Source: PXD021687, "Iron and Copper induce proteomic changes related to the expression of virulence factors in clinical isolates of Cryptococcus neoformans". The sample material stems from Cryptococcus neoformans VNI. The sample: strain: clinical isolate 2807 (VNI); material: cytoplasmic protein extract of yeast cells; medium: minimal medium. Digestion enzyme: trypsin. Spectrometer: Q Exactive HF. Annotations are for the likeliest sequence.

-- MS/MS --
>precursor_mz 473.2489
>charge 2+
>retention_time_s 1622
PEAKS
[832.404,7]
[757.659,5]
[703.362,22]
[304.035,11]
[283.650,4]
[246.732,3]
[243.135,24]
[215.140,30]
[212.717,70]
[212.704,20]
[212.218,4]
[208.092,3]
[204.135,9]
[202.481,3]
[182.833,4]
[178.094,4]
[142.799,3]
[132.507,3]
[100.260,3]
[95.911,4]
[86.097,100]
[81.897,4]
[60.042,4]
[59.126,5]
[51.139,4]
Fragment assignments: 204.135: y_2 +GK | 703.362: y_6 | 832.404: y_7 +E | 243.135: b_2 +IE | 215.140: a_2 | 86.097: immonium L/I
Rank 1: IEEQLEGK
How sure: high
Alternatives: none
Formula: C40H68N10O16
Theoretical neutral mass: 944.4815 Da
Error: +1.9 ppm
Bond coverage: 3 of 7
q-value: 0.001
Organism: Cryptococcus neoformans